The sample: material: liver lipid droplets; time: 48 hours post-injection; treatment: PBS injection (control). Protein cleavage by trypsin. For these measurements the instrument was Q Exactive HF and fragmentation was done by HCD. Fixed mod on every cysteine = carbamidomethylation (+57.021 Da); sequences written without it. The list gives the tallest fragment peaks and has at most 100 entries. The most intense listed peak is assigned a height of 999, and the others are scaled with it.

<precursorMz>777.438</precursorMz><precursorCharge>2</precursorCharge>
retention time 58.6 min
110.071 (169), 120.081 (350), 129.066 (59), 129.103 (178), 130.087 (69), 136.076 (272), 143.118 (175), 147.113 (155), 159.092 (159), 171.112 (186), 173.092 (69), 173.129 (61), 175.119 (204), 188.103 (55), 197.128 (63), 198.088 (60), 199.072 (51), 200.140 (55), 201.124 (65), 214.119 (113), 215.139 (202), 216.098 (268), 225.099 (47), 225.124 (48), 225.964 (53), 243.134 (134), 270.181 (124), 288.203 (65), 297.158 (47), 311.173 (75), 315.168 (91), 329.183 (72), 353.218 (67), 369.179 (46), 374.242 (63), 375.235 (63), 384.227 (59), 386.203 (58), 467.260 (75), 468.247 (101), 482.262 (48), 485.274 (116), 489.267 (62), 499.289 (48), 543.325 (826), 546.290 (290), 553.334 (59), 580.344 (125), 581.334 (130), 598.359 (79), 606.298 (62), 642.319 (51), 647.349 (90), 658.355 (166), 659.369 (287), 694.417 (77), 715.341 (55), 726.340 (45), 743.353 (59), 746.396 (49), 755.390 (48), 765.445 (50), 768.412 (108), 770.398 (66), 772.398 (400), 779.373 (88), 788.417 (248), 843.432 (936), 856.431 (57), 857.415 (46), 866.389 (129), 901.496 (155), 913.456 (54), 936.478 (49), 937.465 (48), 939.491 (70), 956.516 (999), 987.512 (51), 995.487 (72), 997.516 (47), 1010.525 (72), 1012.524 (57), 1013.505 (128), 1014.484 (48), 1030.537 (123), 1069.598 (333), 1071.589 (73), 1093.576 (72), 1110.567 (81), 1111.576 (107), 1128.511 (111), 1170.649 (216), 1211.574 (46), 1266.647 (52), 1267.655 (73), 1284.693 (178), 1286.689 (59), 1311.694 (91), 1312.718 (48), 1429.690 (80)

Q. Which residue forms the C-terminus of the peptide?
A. Arginine (R).

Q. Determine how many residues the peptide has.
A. Peptide length = 15 residues.

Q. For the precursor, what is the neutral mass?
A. Applying (m/z − 1.00728) × 2 yields 1552.861 Da.

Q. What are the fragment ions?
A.
y9	956.516
y8	843.432
y5	543.325
y7	772.398
y10	1069.598
internal NT	216.098
y11	1170.649
y1	175.119
internal TL	215.139
b2	171.112
y12	1284.693
a2	143.118
y6	658.355
b6-NH3	581.334
b6-H2O	580.344
b3	270.181
b5	485.274
internal VN	214.119
b5-NH3	468.247
internal VNT	315.168
b6	598.359
b7-NH3	694.417
b5-H2O	467.260
internal NTL-H2O	311.173
y12-NH3	1267.655
internal NTL	329.183
y9-NH3	939.491
internal SL	201.124
y2	288.203
internal TL-H2O	197.128
y3	375.235
internal SL-CO	173.129
internal NT-H2O	198.088
b4	384.227
internal NT-CO	188.103
b8-NH3	765.445
internal VNT-H2O	297.158

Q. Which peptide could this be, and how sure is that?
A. GLVNTLLANDPASLR, probability 99%

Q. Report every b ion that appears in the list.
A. b2, b3, b4, b5 and b6.

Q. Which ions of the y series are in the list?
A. y1, y2, y3, y5, y6, y7, y8, y9, y10, y11 and y12.

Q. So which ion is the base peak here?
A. The signal at m/z 956.516 is annotated y9: the last 9 residues (LANDPASLR), charge 1+.